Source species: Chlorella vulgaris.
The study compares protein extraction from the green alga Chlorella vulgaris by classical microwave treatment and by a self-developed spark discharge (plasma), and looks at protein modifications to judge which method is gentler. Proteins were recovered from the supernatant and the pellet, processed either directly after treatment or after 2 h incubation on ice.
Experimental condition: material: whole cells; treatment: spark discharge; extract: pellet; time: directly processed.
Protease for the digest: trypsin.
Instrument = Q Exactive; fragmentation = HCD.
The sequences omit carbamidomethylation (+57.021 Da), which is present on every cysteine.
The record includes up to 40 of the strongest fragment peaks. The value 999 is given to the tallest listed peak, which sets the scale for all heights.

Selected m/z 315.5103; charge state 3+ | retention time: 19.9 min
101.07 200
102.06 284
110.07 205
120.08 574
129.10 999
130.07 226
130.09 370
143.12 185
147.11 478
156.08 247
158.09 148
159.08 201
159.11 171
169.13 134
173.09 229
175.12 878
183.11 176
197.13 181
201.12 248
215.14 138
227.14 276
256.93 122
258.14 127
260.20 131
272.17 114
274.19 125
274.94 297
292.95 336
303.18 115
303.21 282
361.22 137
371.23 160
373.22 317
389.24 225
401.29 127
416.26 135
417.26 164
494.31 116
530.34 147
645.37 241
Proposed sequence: AEVDLNKR
Assignment confidence: 99%
Other candidates: none
Mods: none | Formula: C39H69N13O14 | Calculated mass: 943.5087 Da | Explained intensity: 24% | Bonds covered: 5 of 7
Matched peaks: [(175.12, "y1"), (303.21, "y2"), (417.26, "y3"), (530.34, "y4"), (645.37, "y5"), (158.09, "y1-NH3"), (173.09, "a2"), (102.06, "E immonium")]